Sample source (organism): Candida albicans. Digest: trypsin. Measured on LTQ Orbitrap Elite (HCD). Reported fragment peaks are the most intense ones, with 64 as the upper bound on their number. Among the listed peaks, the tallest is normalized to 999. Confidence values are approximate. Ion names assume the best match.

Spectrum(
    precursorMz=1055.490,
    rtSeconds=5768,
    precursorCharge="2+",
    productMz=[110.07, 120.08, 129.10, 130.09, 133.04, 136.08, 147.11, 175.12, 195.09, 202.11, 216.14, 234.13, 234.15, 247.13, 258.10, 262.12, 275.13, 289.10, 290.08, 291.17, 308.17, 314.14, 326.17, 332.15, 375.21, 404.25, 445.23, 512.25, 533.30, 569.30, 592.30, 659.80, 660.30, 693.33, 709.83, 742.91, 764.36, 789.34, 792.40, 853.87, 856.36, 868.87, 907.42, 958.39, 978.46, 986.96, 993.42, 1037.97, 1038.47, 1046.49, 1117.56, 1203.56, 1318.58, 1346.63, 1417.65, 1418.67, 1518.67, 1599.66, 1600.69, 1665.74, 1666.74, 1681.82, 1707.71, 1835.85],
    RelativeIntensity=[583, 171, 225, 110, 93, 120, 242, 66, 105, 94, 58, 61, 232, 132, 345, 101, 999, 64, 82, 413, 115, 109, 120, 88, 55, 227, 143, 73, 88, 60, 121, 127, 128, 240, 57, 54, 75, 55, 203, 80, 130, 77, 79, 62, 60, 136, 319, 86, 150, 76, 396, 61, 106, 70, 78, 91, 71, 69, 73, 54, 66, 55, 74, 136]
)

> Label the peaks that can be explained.
275.13: b2+ | 110.07: imm H | 291.17: y3+ | 1117.56: y10+ | 993.42: b9+ | 147.11: y1+ | 693.33: y6+ | 234.15: y2+ | 404.25: y4+ | 129.10: y1-H2O+ | 792.40: y7+ | 120.08: imm F | 445.23: b4+ | 986.96: y18++ | 1835.85: y17+ | 247.13: a2+ | 660.30: b12++ isotope | 659.80: b12++ | 592.30: b5+ | 326.17: DPL internal | 308.17: HGL internal | 130.09: y1-NH3+ | 314.14: b3-H2O+ | 1318.58: b12+ | 195.09: HG internal | 133.04: imm C(cam) | 1418.67: b13+ isotope | 332.15: b3+ | 533.30: y5+ | 290.08: C(+57.02)E internal | 853.87: b15++ | 907.42: y8+ | 1417.65: b13+ | 1046.49: parent-H2O++ | 764.36: b7+ | 1518.67: y14+ | 1346.63: y12+ | 1666.74: y15+ isotope | 1203.56: b11+ | 978.46: y18-NH3++ | 216.14: y2-H2O+ | 789.34: b14++ | 375.21: GLFG internal | 1665.74: y15+

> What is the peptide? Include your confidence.
1. HHGLFGDNDPLDVC(+57.02)EIGSK | 99%

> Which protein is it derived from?
inorganic diphosphatase (CAALFM_C109440WA, Q5APF8), residues 149 to 167.

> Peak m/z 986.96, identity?
m/z 986.96 represents y18++, namely the last 18 residues (HGLFGDNDPLDVCEIGSK), charge 2+.

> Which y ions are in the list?
y1, y2, y3, y4, y5, y6, y7, y8, y10, y12, y14, y15, y17 and y18.